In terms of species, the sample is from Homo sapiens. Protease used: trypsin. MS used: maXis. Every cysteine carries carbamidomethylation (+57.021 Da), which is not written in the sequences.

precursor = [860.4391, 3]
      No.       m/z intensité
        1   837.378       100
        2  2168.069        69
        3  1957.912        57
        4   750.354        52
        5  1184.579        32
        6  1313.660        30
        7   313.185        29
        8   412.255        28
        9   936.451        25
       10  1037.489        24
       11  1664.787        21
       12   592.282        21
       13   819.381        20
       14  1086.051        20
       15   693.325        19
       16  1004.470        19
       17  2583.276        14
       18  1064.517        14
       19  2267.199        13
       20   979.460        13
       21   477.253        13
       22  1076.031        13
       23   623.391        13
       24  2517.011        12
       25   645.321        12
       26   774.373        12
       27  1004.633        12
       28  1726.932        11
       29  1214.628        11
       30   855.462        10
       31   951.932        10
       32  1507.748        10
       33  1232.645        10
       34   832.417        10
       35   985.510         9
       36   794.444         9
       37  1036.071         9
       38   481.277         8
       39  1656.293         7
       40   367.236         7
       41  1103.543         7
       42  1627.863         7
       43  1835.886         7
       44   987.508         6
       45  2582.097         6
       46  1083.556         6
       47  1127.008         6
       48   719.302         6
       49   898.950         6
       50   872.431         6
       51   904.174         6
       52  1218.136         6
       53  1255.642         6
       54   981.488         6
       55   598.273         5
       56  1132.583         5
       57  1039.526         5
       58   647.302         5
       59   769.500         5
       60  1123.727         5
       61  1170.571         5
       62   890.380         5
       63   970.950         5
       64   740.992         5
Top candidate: AQLVPLPPSTYVEFTVSGTDCVAK
Confidence in the match: 0.90
Formula: C116H183N27O37S | Explained intensity: 55% | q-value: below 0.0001 | Protein match: Alpha-2-HS-glycoprotein (AHSG, P02765) | Residues whose order the peaks leave open: A1-L3, P5-L6, P7-E13, C21-K24
Peak labels:
mz,ion
313.185,b3+
412.255,b4+
477.253,y4+
592.282,y5+
645.321,internal PPSTYV
693.325,y6+
750.354,y7+
819.381,y8-H2O+
837.378,y8+
936.451,y9+
970.950,y18-NH3++
979.460,y18++
1037.489,y10+
1076.031,y20-NH3++
1184.579,y11+
1957.912,y18+
2168.069,y20+